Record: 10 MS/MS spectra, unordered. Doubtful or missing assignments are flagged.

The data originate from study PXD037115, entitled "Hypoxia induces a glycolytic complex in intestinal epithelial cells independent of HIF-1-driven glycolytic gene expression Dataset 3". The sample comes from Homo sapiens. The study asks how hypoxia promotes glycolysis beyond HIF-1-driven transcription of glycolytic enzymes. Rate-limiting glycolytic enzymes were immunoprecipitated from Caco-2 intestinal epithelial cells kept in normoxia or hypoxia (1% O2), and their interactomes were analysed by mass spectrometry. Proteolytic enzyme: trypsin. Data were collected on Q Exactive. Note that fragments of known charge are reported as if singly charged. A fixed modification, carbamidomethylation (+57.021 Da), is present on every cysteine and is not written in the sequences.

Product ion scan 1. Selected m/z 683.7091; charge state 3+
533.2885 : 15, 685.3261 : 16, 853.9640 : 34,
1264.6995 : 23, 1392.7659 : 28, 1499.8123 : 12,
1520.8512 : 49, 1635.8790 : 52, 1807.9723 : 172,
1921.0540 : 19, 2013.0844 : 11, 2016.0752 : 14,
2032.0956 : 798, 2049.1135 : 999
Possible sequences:
1. QITADKQYK[+42.0470]GIIDCVVR (confidence 80%)
Ion assignments: y4 at 533.2885 | y14^2 at 853.9640 | y10 at 1264.6995 | y11 at 1392.7659 | b13-17 at 1499.8123 | y12 at 1520.8512 | y13 at 1635.8790 | y15 at 1807.9723 | y16 at 1921.0540 | precursor at 2049.1135

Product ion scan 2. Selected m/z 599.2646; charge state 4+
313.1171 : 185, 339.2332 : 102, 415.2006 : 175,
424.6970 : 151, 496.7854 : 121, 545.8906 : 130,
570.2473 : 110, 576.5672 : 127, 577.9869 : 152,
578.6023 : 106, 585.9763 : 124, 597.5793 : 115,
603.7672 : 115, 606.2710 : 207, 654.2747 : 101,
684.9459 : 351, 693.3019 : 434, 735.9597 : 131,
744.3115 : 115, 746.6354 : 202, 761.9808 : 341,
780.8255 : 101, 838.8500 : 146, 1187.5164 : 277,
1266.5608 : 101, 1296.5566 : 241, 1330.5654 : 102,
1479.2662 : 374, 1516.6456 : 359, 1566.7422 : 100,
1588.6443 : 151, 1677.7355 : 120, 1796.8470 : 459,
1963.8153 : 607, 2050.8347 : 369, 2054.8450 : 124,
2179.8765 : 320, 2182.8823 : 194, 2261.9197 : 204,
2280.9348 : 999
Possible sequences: unidentified

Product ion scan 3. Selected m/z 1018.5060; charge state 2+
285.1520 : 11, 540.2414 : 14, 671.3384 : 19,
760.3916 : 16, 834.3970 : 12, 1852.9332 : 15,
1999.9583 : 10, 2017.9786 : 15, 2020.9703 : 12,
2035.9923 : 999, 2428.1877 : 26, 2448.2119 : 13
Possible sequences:
1. PSGASTGIYEALELRDNDK (confidence 60%)
Ion assignments: b7-18 at 540.2414 | b8 at 671.3384 | y6 at 760.3916 | b9 at 834.3970 | precursor at 2035.9923

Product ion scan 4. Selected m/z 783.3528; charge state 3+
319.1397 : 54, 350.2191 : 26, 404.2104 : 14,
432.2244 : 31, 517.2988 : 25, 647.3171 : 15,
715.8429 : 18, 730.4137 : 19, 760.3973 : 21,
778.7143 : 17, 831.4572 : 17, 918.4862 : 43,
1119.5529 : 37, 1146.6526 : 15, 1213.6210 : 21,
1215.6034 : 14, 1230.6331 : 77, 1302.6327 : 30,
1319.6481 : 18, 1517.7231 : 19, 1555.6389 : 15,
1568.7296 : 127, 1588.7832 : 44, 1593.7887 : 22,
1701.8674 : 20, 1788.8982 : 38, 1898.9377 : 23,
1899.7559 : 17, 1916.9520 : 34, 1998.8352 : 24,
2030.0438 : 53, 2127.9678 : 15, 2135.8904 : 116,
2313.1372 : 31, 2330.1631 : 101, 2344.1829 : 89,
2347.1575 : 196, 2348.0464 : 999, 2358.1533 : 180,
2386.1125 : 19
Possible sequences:
1. VIHVVTSEMDNYEPGVYTEK with a calcium ion in place of two protons (+37.947 Da); the site is not settled (confidence 40%)
Ion assignments: b3 at 350.2191 | b13 at 1555.6389 | y16 at 1899.7559 | y17 at 1998.8352 | y18 at 2135.8904 | precursor at 2348.0464

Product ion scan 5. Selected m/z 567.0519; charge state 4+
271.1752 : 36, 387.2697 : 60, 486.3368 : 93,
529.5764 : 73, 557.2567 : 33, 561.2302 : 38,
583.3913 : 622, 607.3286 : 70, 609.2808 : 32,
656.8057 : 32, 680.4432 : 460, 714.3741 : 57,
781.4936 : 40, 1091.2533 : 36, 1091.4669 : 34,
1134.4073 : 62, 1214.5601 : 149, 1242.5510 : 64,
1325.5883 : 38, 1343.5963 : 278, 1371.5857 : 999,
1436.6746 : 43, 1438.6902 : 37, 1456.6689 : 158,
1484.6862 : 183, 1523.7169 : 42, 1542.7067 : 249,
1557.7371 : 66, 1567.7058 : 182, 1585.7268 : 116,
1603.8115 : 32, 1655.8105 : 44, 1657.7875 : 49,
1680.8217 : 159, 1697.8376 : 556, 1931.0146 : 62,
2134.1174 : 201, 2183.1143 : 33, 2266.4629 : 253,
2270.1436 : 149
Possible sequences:
1. MSVQPTVSLGGFEITPPVVLR with a potassium ion in place of a proton (+37.956 Da); the site is not settled (confidence 40%)
Ion assignments: y2-17 at 271.1752 | y3 at 387.2697 | y4 at 486.3368 | y5 at 583.3913 | y6 at 680.4432 | y7 at 781.4936 | a13 at 1343.5963 | b13 at 1371.5857 | b14 at 1484.6862 | a15 at 1557.7371 | b15-18 at 1567.7058 | b15 at 1585.7268 | y18-17 at 1931.0146 | y20 at 2134.1174

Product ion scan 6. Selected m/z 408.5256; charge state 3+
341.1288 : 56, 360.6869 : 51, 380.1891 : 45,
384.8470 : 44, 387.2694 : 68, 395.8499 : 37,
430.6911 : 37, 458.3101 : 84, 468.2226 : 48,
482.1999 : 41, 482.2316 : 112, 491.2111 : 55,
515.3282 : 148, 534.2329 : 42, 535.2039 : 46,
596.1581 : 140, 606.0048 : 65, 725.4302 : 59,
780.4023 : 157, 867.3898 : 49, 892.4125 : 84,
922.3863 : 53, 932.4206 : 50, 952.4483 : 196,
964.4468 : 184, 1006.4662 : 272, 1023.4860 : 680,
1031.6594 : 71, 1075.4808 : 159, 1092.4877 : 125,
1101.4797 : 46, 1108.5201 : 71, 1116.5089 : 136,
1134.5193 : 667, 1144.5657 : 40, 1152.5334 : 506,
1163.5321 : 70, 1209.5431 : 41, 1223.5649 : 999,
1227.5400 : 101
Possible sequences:
1. AEAGDNLGALVR plus a calcium ion in place of two protons (+37.947 Da), site not determined (confidence 90%)
Protein: Elongation factor Tu, mitochondrial (TUFM, P49411); Position in protein: 319-330; Species: Homo sapiens
Ion assignments: y11^3 at 384.8470 | y3 at 387.2694 | y4 at 458.3101 | y5 at 515.3282 | b6 at 596.1581 | y7-17 at 725.4302 | y9 at 952.4483 | y10-17 at 1006.4662 | y10 at 1023.4860 | y11-18 at 1134.5193 | y11 at 1152.5334 | precursor at 1223.5649

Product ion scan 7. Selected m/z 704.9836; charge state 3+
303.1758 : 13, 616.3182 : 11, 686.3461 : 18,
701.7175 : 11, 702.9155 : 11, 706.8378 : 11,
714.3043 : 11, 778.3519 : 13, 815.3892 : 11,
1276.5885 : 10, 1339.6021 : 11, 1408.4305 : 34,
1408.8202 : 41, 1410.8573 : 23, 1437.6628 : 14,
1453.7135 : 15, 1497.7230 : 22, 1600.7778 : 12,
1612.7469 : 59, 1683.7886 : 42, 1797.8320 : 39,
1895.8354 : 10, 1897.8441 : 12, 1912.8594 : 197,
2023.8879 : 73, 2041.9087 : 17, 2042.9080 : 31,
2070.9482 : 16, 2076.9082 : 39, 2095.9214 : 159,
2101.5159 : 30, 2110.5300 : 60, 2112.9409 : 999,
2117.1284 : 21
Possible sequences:
1. AEDNADTLALVFEAPNQEK and a calcium ion in place of two protons (+37.947 Da), position not fixed by the fragments (confidence 40%)
Ion assignments: y6 at 686.3461 | y7 at 815.3892 | y14 at 1612.7469 | y15 at 1683.7886 | y16 at 1797.8320 | y17-17 at 1895.8354 | y17 at 1912.8594 | y18-18 at 2023.8879 | y18 at 2041.9087 | y18 iso1 at 2042.9080 | precursor at 2112.9409

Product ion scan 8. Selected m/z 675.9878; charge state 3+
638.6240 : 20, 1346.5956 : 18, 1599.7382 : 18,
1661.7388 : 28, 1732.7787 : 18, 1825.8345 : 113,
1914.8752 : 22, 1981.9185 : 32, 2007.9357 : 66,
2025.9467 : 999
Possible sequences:
1. LSPEPWTPETGLVTDAFK, carrying a calcium ion in place of two protons (+37.947 Da) at an undetermined site (confidence 40%)
Ion assignments: b12 at 1346.5956 | b15 at 1661.7388 | b16 at 1732.7787 | y16 at 1825.8345 | precursor at 2025.9467

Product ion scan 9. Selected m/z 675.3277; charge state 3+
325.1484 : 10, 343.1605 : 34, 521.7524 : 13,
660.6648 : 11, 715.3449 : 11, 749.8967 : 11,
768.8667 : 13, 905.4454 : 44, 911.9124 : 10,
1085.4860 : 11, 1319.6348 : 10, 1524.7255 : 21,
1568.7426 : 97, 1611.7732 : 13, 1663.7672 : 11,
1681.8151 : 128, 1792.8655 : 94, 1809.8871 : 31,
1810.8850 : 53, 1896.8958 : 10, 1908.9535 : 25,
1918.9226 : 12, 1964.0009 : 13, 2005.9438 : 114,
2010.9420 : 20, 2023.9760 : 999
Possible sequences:
1. DVQIGDIVTVGECRPLSK and a calcium ion in place of two protons (+37.947 Da), position not fixed by the fragments (confidence 40%)
Ion assignments: b3-18 at 325.1484 | b3 at 343.1605 | y16^2 at 905.4454 | y14 at 1568.7426 | y15 at 1681.8151 | y16-17 at 1792.8655 | y16 at 1809.8871 | y16 iso1 at 1810.8850 | y17 at 1908.9535 | precursor at 2023.9760

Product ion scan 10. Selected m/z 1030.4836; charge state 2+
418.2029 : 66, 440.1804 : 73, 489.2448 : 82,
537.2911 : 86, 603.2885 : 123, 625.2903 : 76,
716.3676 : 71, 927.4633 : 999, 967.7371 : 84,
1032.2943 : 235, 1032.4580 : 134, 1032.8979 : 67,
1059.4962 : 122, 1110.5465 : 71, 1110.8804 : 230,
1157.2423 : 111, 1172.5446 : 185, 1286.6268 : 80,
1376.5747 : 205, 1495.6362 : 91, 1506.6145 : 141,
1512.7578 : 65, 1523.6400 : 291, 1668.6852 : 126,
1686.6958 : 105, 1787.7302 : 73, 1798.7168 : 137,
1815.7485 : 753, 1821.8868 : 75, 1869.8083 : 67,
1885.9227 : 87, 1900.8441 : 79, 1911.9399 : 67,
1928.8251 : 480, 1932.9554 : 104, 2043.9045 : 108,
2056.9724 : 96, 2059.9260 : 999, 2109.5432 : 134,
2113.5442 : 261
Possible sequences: no confident match